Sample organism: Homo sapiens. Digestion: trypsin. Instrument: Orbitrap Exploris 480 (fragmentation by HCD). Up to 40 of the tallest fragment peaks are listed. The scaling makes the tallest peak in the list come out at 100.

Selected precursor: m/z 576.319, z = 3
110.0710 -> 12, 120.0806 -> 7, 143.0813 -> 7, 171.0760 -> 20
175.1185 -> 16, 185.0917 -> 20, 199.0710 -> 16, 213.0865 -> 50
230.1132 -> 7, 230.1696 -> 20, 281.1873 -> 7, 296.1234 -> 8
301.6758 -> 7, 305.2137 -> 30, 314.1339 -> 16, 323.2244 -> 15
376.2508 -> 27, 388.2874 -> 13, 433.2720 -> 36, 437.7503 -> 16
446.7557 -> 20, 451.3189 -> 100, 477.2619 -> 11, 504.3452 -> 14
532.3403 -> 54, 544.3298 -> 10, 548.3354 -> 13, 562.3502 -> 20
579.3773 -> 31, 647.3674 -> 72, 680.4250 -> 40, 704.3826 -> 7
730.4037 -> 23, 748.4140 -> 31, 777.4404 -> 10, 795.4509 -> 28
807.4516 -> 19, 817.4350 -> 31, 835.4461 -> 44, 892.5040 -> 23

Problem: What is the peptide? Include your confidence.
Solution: (+304.21)-AGVDTSPDTQK(+304.21) (near certain)

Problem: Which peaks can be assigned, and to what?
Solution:
ion	m/z
y1	451.3189
y2	579.3773
y3	680.4250
y4	795.4509
y5	892.5040
y5 2+	446.7557
b1	376.2508
b2	433.2720
b3	532.3403
b4	647.3674
b5	748.4140
b6	835.4461
y2-NH3	562.3502
y4-H2O	777.4404
y5-H2O 2+	437.7503
b5-H2O	730.4037
b6-H2O	817.4350
a3	504.3452
a6	807.4516
int SP	185.0917
int PD	213.0865
int TQ	230.1132
int PDT-H2O	296.1234
int PDT	314.1339
cleaved tag	305.2137